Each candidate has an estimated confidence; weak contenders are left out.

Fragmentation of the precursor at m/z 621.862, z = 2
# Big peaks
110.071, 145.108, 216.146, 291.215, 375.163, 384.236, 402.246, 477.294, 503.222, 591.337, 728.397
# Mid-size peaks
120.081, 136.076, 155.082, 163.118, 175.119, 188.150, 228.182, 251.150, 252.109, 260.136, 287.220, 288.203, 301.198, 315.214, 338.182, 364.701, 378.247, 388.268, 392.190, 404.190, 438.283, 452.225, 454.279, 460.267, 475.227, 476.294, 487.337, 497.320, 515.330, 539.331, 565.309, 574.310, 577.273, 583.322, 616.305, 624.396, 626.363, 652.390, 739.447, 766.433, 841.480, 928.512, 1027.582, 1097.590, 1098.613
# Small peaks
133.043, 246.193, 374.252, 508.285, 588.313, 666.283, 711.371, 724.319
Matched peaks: 291.215 y1+ +K(itraq4), 477.294 y2+ +W, 591.337 y3+ +N, 728.397 y4+ +H, 364.701 y4++, 841.480 y5+ +L, 928.512 y6+ +S, 1027.582 y7+ +V, 216.146 b1+ +(itraq4)-A, 315.214 b2+ +V, 402.246 b3+ +S, 515.330 b4+ +L, 652.390 b5+ +H, 766.433 b6+ +N, 460.267 y2-NH3+, 574.310 y3-NH3+, 711.371 y4-NH3+, 384.236 b3-H2O+, 497.320 b4-H2O+, 188.150 a1+, 287.220 a2+, 374.252 a3+, 487.337 a4+, 624.396 a5+, 251.150 internal-LH, 252.109 internal-HN, 338.182 internal-SLH, 452.225 internal-SLHN, 110.071 imm. H, 145.108 whole tag
Peptide candidates:
* (itraq4)-AVSLHNWK(itraq4) 99%
PTMs: an iTRAQ 4-plex tag on the N-terminus and an iTRAQ 4-plex tag on K8
Protein: Ly6/PLAUR domain-containing protein 4 (Lypd4, Q8BVP6)
Location: 39-46
Order not shown by the fragments: none

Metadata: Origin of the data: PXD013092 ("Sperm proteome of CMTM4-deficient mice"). The sample analysed here came from Mus musculus. Conditions of this sample: material: sperm; itraq mix: Cmtm4 knockout and wild type. Digestion: trypsin. The measurements were made on Q Exactive.